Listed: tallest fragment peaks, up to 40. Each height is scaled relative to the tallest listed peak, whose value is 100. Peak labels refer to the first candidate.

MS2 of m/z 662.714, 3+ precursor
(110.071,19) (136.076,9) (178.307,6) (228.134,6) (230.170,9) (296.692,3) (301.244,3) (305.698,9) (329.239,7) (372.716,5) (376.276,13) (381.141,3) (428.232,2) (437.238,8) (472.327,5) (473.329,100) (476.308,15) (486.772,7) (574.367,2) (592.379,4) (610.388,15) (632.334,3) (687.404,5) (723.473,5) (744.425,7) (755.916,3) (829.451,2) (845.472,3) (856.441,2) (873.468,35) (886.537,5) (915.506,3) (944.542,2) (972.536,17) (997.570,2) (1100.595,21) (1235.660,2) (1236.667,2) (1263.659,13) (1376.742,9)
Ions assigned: Imm-H at 110.07, Imm-Y at 136.08, internal VQ at 228.13, tag ion at 230.17, a1+ at 301.24, y3++ at 305.70, b1+ at 329.24, y1+ at 376.28, y2+ at 473.33, b2+ at 476.31, y3-H2O+ at 592.38, y3+ at 610.39, b4+ at 687.40, y4+ at 723.47, b5+ at 744.43, y11++ at 755.92, y12++ at 829.45, a6+ at 845.47, b6-NH3+ at 856.44, b6+ at 873.47, y5+ at 886.54, a7+ at 944.54, b7+ at 972.54, y6-NH3+ at 997.57, b8+ at 1100.60, a9+ at 1235.66, a9+ isotope at 1236.67, b9+ at 1263.66, b10+ at 1376.74
Best hit: [TMT6plex]-VFPNGEVQYLHPK[TMT6plex] - confident, 99%
Elemental formula: C88[13C]8H146N20[15N]2O23
Calculated mass: 1985.1140 Da
Matched intensity: 89%
Bonds covered: 11 of 12
Stretches of unproven order: P3-N4

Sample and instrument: Species of origin: Arabidopsis thaliana. Proteolysis was carried out with trypsin. MS2 spectra: HCD, acquired on Orbitrap Fusion Lumos.